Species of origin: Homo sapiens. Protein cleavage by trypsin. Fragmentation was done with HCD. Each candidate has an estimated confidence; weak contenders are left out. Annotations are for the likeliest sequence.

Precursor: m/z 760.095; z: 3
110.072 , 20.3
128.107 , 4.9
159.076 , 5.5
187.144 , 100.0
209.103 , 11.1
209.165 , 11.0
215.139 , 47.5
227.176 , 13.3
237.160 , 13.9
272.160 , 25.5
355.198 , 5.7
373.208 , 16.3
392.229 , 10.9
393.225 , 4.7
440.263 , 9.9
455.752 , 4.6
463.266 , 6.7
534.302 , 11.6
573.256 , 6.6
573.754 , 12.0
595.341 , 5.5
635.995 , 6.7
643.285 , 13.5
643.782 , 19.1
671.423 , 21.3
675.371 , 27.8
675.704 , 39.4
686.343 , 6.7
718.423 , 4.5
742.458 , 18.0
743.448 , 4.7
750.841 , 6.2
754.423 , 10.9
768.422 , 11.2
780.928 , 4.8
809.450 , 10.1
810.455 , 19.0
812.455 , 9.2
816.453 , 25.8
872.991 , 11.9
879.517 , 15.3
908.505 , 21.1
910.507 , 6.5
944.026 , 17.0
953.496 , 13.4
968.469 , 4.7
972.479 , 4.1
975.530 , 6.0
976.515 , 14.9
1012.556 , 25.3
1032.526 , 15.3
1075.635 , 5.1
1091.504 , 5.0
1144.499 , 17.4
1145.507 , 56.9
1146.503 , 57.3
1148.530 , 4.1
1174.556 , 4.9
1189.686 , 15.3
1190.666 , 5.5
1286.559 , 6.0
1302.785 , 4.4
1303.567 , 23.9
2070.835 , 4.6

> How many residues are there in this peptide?
The peptide has 22 residues.

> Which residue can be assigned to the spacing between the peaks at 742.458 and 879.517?
They sit 137.059 apart, and that matches histidine (H) (residue mass 137.059).

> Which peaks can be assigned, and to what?
y6 671.423, y7 742.458, y8 879.517, y8 2+ 440.263, y10 1075.635, y12 1189.686, y12 2+ 595.341, y13 1302.785, y15 2+ 780.928, y16 2+ 816.453, y17 2+ 872.991, y18 2+ 908.505, y19 2+ 944.026, y20 2+ 1012.556, y20 3+ 675.371, b3 392.229, b4 463.266, b5 534.302, b7 718.423, b9 976.515, b2-H2O 237.160, a1 128.107, a2 227.176, precursor-NH3 3+ 754.423, internal HAAL 393.225, imm(H) 110.072, y20 3+ isotope 675.704

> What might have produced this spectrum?
(ac)-LVHAALAEELGGPVHALAIQAR
Confidence in the match: 99%